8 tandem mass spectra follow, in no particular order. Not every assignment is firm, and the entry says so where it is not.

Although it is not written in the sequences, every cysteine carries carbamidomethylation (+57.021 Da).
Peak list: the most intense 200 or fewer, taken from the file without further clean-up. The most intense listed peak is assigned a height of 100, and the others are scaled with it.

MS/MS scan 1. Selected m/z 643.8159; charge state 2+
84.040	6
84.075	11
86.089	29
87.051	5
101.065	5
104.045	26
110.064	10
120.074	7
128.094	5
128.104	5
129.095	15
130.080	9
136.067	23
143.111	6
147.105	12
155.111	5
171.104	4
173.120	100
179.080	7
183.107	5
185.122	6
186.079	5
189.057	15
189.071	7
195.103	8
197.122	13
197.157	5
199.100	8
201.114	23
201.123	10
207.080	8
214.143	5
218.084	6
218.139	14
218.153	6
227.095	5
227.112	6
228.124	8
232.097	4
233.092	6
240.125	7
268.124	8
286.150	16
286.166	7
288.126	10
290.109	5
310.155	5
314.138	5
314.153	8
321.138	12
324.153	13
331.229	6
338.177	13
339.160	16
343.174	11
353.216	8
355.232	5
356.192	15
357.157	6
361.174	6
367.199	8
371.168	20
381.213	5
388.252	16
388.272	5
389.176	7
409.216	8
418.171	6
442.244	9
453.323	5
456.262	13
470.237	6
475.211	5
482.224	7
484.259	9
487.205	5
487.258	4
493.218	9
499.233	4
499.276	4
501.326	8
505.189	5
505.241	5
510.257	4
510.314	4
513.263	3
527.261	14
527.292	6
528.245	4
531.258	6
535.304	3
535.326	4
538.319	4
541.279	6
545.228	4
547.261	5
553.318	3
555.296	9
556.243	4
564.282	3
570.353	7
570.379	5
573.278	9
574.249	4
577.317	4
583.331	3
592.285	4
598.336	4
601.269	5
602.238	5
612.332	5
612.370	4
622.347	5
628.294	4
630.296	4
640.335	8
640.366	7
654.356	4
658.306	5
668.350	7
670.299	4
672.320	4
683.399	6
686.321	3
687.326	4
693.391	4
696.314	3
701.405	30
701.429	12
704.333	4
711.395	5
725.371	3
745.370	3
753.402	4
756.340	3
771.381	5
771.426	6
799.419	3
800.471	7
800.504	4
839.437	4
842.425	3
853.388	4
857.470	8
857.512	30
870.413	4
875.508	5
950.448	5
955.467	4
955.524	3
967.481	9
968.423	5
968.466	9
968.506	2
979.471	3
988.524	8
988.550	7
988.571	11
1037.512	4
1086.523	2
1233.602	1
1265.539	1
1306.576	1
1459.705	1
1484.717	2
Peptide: SIMGVMS[+79.9663]LGIAK, highly likely, 85% or anything else, less likely, 15%
Calculated mass: 1285.6175 Da; Error: -0.2 ppm; Taxon: Bacillus subtilis
Peaks accounted for: y7-H3PO4 (701.405) | b4-H2O (371.168) | y4 (388.252) | b2 (201.123) | b3-H2O (314.153) | y10-H3PO4 (988.524) | y6-H3PO4 (570.353) | y6 (668.350) | y8-H3PO4 (800.471) | y2 (218.153) | y3 (331.229) | b5-H2O (470.237) | y9 (955.467) | y10 (1086.523)

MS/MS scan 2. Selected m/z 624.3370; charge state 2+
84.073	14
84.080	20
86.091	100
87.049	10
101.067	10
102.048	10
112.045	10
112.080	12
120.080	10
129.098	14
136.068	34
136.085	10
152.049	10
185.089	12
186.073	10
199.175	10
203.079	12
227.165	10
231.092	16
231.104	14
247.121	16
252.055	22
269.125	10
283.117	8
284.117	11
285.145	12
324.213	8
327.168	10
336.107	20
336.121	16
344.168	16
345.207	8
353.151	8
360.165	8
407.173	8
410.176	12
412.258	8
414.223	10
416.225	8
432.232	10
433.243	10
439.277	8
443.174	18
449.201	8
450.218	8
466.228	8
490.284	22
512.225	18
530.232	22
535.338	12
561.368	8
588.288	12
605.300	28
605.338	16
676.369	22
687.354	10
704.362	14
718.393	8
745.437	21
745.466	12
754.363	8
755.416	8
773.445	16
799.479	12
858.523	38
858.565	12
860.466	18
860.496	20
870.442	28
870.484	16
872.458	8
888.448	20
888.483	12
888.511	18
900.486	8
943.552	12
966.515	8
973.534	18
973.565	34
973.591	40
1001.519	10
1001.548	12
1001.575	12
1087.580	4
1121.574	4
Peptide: DGYIRVPSILD, highly likely, 90%
Calculated mass: 1246.6558 Da; Error: +3.0 ppm; Taxon: Bacillus subtilis
Peaks accounted for: b5 (605.300) | b8-H2O (870.442) | b8 (888.448) | b3 (336.121) | b6-NH3 2+ (344.168) | b6 (704.362) | y7 (799.479) | b5-NH3 (588.288) | b9 (1001.548) | b6-NH3 (687.354) | b4 (449.201)

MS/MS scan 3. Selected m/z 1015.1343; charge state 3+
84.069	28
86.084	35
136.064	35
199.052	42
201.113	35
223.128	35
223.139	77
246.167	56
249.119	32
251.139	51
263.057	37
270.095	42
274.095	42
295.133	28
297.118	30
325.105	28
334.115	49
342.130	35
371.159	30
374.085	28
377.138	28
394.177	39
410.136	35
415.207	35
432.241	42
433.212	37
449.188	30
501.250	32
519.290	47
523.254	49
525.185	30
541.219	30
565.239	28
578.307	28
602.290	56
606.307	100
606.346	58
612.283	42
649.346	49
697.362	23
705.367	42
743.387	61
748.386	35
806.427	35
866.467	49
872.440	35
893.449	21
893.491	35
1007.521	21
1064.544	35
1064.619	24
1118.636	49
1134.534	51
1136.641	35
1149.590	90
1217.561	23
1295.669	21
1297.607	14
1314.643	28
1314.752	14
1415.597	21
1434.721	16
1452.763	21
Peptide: HIDTYLEM[+15.9949]DFM[+15.9949]DVSSYGNSTVSSGEVK, highly likely, 90%
Calculated mass: 3042.3110 Da; Error: +23.0 ppm; Taxon: Bacillus subtilis
Peaks accounted for: y6 (606.307) | b6 (743.387) | y5-H2O 2+ (251.139) | y4 (432.241) | b5-H2O (612.283) | y7 (705.367) | y8 (806.427) | y13 (1314.643) | y9 (893.449) | y13-NH3 (1297.607)

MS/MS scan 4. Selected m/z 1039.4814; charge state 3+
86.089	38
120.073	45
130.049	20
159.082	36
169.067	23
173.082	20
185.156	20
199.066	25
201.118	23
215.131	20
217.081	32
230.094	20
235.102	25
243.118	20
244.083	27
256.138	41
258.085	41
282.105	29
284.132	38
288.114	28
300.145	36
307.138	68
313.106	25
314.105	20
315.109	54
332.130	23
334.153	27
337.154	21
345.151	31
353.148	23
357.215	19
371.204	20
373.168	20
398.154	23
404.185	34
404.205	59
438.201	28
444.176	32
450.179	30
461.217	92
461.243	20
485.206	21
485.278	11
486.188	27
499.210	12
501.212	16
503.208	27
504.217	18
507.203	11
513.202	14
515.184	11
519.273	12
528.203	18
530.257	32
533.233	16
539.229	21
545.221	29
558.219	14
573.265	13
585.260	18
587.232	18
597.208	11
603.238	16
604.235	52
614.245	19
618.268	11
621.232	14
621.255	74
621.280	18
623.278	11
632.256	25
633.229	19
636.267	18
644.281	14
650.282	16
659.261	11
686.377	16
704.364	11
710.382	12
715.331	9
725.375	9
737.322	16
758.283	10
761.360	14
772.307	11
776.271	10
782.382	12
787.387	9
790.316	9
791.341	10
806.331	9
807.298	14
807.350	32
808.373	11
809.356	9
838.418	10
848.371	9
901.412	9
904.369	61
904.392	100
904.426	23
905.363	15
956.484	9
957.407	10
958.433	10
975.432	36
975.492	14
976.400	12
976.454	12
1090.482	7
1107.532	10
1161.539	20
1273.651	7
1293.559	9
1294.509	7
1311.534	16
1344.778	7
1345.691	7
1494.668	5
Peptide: ATDQSFSAETSEGVVLADFWAPWCGPCK, highly likely, 90%
Calculated mass: 3115.3692 Da; Error: +17.1 ppm; Taxon: Bacillus subtilis
Peaks accounted for: y4 (461.217) | y5 (621.255) | y2 (307.138) | y7 (904.369) | y8 (975.432) | y7-NH3 2+ (444.176) | b3 (288.114) | b5-NH3 (486.188) | b5 (503.208) | b6-H2O (632.256) | b5-H2O (485.206) | b7 (737.322) | b6 (650.282) | b13 (1311.534) | y6-NH3 (790.316) | y19 2+ (1090.482) | b13-NH3 (1294.509)

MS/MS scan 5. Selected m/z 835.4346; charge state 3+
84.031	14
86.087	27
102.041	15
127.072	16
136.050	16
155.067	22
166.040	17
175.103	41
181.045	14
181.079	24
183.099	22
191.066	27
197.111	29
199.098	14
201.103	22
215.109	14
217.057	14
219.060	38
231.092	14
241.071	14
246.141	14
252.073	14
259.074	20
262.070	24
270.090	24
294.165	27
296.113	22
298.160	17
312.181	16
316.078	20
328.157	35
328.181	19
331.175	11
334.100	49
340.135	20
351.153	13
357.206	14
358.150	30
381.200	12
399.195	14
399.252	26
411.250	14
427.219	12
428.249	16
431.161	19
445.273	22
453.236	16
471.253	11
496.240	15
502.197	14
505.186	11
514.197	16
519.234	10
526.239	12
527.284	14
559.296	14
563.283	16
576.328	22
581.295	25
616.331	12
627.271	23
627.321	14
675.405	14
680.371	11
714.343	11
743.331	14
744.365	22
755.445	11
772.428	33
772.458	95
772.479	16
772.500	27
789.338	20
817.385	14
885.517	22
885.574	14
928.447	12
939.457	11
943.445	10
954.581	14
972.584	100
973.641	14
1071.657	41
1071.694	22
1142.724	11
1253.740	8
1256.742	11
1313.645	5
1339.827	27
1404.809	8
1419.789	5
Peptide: M[+15.9949]ADPTIVEEVM[+15.9949]NAVSIPVMAKAR, highly likely, 90%
Calculated mass: 2503.2485 Da; Error: +13.4 ppm; Taxon: Bacillus subtilis
Peaks accounted for: y9 (972.584) | y7 (772.458) | y10 (1071.657) | b6-CH4SO (581.295) | b6-H2O (627.271) | y8 (885.517) | y5 (576.328) | b7 (744.365) | b4 (431.161) | b5-H2O (514.197) | y9-H2O (954.581) | y5-NH3 (559.296) | y6 (675.405) | b7-CH4SO (680.371) | y12 (1256.742)

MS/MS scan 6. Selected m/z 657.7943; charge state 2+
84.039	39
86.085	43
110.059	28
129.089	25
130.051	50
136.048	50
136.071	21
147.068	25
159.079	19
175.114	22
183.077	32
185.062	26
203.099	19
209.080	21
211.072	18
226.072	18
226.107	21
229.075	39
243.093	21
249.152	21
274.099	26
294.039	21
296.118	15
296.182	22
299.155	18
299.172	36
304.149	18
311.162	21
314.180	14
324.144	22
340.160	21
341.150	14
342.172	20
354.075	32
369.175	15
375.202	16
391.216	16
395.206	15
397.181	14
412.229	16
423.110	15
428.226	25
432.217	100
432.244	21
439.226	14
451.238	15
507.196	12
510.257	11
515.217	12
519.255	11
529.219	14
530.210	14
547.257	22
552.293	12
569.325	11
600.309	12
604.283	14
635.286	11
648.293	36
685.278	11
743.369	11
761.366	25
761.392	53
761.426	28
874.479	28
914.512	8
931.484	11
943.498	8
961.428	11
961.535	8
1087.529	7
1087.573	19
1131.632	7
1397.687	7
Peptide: S[+79.9663]WSILTDGAER, more likely than not, 80% or SWS[+79.9663]ILTDGAER, less likely, 15%
Taxon: Bacillus subtilis
Peaks accounted for, assuming the first: y4 (432.217) | y6 (648.293) | y8 (874.479) | y7 (761.366) | y5 (547.257) | y3 (375.202) | b3-H2O (423.110) | y5-NH3 (530.210) | y7-H2O (743.369) | y9-H2O (943.498)

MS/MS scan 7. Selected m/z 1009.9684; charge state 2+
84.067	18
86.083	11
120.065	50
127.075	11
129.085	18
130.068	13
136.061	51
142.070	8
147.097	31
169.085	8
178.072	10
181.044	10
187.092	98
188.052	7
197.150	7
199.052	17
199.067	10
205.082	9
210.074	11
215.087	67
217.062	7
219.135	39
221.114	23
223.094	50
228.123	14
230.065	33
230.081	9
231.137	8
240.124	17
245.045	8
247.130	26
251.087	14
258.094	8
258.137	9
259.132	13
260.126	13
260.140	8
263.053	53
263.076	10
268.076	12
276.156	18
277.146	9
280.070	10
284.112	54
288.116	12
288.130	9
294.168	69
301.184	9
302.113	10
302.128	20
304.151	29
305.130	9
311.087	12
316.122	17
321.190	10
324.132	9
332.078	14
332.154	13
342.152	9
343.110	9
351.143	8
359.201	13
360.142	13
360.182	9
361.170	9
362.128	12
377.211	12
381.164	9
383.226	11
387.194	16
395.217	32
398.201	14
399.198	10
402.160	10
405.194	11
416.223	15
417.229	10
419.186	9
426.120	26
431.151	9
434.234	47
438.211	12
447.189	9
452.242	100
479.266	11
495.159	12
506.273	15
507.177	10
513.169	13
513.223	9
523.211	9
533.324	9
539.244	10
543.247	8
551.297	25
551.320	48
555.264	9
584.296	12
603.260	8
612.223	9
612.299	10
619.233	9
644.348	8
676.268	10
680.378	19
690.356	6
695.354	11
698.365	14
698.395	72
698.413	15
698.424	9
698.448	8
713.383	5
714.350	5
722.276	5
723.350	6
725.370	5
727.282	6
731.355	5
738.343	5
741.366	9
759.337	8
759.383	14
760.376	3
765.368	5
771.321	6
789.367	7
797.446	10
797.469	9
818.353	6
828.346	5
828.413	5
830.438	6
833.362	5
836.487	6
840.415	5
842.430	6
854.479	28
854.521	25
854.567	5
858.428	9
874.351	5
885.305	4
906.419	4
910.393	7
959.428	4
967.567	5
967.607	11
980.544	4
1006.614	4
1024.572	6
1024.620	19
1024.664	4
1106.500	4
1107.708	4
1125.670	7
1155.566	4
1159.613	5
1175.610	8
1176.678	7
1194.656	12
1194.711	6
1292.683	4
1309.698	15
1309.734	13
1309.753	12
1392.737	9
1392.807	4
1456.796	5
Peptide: DVSYM[+15.9949]DS[+79.9663]TGLGVFVGTFK, more likely than not, 65% or DVSYM[+15.9949]DST[+79.9663]GLGVFVGTFK, less likely, 25%
Taxon: Bacillus subtilis
Peaks accounted for, assuming the first: y4 (452.242) | y6 (698.395) | y5 (551.320) | y4-H2O (434.234) | y8 (854.479) | b3 (302.128) | y6-H2O (680.378) | y13-H3PO4 (1309.698) | y3-H2O (377.211) | y12-H3PO4 (1194.656) | y7 (797.446) | b4-H2O (447.189) | b5 (612.223) | y10 (1024.572) | y9 (967.567)

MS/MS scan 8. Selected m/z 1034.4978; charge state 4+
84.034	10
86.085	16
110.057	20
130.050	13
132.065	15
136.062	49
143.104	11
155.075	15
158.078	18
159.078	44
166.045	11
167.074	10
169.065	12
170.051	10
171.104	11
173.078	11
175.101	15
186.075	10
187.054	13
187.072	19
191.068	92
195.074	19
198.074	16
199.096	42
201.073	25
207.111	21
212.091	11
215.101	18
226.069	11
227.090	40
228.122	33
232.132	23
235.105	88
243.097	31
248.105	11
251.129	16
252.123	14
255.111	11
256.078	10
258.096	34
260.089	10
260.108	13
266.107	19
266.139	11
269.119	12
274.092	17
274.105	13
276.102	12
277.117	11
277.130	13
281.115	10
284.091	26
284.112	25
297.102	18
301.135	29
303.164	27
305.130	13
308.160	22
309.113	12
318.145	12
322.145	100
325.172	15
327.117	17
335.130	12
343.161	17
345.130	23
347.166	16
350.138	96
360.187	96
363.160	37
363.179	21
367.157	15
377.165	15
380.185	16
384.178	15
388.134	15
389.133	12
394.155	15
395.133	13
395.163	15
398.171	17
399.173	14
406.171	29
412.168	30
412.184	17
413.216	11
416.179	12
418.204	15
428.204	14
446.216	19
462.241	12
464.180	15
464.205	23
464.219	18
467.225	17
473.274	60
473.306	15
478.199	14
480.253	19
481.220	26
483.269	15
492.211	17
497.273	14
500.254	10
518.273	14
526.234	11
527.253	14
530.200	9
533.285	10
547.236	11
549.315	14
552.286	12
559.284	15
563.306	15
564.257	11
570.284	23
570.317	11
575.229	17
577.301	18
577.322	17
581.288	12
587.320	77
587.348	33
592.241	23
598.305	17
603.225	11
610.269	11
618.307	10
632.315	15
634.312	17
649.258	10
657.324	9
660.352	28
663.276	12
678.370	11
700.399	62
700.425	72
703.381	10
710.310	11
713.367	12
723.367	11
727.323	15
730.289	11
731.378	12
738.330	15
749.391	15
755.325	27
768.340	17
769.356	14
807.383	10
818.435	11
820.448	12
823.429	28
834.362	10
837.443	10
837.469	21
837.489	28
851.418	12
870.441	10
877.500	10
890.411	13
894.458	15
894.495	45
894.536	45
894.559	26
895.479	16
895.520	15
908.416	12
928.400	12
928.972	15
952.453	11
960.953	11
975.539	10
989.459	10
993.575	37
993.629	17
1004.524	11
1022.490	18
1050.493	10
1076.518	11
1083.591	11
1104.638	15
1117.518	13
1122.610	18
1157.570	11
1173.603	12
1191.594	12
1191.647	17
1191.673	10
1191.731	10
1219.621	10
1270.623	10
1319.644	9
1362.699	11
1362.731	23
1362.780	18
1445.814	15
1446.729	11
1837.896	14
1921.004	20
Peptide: YWNQYPHQT[+79.9663]LTASGEAVGLPEGQM[+15.9949]GNSEVGHLNIGAGR, less likely, 35% or YWNQYPHQTLT[+79.9663]ASGEAVGLPEGQM[+15.9949]GNSEVGHLNIGAGR, less likely, 10% or YWNQYPHQTLTAS[+79.9663]GEAVGLPEGQM[+15.9949]GNSEVGHLNIGAGR, less likely, 10% or anything else, about even, 45%
Peaks accounted for, assuming the first: y6 (587.320) | y7 (700.399) | y5 (473.274) | y9 (894.495) | y10 (993.575) | b5 (755.325) | b4 (592.241) | y8 (837.469) | y11 (1122.610) | b4-NH3 (575.229) | a5 (727.323) | y8-NH3 (820.448) | y26 3+ (851.418) | y19-H2O 2+ (960.953) | y14-H2O (1362.699) | a4 (564.257) | b6-H2O (834.362)

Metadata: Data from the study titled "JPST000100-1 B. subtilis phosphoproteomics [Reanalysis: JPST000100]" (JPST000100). Material from Bacillus subtilis was analysed. Bacterial protein digestion, phosphopeptide enrichment, LC-MS/MS on a TripleTOF 5600. The proteins had been digested by trypsin. The measurements were made on TripleTOF 5600.